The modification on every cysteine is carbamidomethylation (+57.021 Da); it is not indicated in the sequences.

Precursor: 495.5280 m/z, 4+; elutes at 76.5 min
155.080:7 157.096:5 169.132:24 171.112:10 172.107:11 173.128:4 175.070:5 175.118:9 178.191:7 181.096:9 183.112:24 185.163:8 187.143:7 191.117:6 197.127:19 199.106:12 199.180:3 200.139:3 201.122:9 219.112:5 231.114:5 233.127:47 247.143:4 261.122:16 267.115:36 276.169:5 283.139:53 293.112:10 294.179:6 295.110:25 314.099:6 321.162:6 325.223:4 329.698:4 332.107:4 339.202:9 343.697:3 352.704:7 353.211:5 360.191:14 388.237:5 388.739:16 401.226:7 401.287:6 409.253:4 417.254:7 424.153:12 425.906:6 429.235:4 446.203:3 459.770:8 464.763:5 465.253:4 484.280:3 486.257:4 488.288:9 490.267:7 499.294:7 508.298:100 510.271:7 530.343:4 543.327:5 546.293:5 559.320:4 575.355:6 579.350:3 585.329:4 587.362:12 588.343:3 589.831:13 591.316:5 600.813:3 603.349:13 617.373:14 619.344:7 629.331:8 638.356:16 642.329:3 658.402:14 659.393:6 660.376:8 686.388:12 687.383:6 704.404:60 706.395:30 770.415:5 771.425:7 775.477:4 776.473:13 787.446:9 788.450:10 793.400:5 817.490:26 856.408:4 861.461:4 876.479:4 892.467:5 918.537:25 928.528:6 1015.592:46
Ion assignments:
* 175.118 = y1 +R
* 417.254 = y3 +NK
* 530.343 = y4 +I
* 617.373 = y5 +S
* 817.490 = y7 +IS
* 409.253 = y7++
* 918.537 = y8 +T
* 459.770 = y8++
* 1015.592 = y9 +P
* 508.298 = y9++
* 339.202 = y9+++
* 589.831 = y10++ +Y
* 425.906 = y11+++ +P
* 276.169 = b2 +FK
* 490.267 = b4 +VD
* 603.349 = b5 +L
* 704.404 = b6 +T
* 352.704 = b6++
* 401.226 = b7++ +P
* 638.356 = b11++
* 499.294 = y9-H2O++
* 686.388 = b6-H2O
* 687.383 = b6-NH3
* 343.697 = b6-H2O++
* 575.355 = a5
* 429.235 = int. VDLT
* 486.257 = int. PTISS
Candidate: FKVDLTPYPTISSINKR
Match probability: 99%
Chemical formula: C91H147N23O26 | Calculated monoisotopic mass: 1978.0888 Da | Precursor error: -3.0 ppm | Cleavages seen: 13 of 16 | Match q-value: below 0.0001 | From protein: Maleylacetoacetate isomerase (GSTZ1, O43708) | Organism: Homo sapiens | Observed mass: 1978.083 Da | Stretches of unproven order: F1-K2, V3-D4, N15-K16

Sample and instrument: Derived from Homo sapiens. The sample: material: retinal pigment epithelium, organelle-enriched fraction; clinical group: early AMD (Minnesota Grading System stage 2). Digested with trypsin. MS used: Orbitrap Fusion Lumos.